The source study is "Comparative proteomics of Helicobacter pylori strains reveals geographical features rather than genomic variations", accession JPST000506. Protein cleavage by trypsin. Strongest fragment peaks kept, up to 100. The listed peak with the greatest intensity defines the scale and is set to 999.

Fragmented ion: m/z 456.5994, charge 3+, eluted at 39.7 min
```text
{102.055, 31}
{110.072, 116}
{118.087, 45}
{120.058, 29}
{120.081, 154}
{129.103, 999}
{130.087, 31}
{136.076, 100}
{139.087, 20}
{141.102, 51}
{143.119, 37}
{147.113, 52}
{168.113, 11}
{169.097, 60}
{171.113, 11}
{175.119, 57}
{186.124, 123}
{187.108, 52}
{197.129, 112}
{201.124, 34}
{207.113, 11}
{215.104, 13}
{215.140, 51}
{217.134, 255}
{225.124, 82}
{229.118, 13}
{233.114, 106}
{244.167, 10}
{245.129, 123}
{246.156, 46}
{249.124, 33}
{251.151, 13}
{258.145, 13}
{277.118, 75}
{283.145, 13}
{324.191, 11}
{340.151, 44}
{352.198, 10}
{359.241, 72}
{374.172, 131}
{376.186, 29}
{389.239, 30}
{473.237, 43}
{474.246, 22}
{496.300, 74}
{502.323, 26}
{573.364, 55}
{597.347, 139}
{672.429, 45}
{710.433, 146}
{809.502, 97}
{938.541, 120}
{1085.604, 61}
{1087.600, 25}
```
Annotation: imm. E at 102.055; imm. H at 110.072; imm. F at 120.081; b2-H2O at 168.113; b2-NH3 at 169.097; y1 at 175.119; b2 at 186.124; b4-NH3^2 at 207.113; y2 at 246.156; int(LTH) at 352.198; y3 at 359.241; int(PFE) at 374.172; int(FEV) at 376.186; int(PFEV) at 473.237; y4 at 496.300; y5 at 597.347; y6 at 710.433; y7 at 809.502; y8 at 938.541; y9 at 1085.604
Rank 1: GKPFEVLTHLAR - 0.98
Monoisotopic mass: 1366.7721 Da
Mass error: +3.1 ppm
Explained intensity: 37%
Bonds covered: 10 of 11
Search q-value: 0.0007
Residues the ladder does not order: G1-K2